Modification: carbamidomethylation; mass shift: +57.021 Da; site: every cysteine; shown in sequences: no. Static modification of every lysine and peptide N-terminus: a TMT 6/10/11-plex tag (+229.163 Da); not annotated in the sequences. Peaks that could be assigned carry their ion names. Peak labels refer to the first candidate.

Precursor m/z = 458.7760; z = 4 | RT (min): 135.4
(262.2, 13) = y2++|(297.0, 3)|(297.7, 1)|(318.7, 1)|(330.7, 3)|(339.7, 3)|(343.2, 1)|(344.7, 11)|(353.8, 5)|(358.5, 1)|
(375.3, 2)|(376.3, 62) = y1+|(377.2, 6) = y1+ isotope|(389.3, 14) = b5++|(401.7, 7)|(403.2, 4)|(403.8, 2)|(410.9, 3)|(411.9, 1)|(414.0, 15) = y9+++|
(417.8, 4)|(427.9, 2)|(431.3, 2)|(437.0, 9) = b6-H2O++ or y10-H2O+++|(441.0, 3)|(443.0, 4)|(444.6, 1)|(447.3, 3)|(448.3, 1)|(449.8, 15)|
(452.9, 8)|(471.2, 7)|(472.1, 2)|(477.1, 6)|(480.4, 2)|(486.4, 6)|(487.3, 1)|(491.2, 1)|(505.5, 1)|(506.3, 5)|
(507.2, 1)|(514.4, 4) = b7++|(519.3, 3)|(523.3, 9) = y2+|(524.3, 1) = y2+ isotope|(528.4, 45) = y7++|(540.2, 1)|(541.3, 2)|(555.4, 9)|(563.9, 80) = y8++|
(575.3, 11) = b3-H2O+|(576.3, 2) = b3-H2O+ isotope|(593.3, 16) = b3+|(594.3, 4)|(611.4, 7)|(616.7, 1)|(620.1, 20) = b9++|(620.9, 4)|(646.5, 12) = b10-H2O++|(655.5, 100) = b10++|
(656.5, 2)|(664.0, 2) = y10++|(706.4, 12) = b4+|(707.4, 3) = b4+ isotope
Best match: LYSLALHPNAFK, confident
Elemental formula: C82[13C]8H140N18[15N]2O20; Calculated monoisotopic mass: 1831.0762 Da; Mass error: -0.7 ppm; Protein: DNA-dependent protein kinase catalytic subunit (PRKDC, P78527); Precursor neutral mass: 1831.075 Da

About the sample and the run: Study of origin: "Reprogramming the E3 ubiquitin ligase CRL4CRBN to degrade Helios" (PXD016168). Species of origin: Homo sapiens. The sample: run type: fraction series; strain: Jurkat; material: cells; health: T-cell acute lymphoblastic leukemia cell line; time: 4 hours; tmt channels: vehicle (DMSO) x3, ALV1 1 µM, ALV2 1 µM; fraction: 6. Cleavage enzyme: trypsin. Acquired on Orbitrap Fusion Lumos with CID. Expect fragment mass errors of up to 0.5 m/z.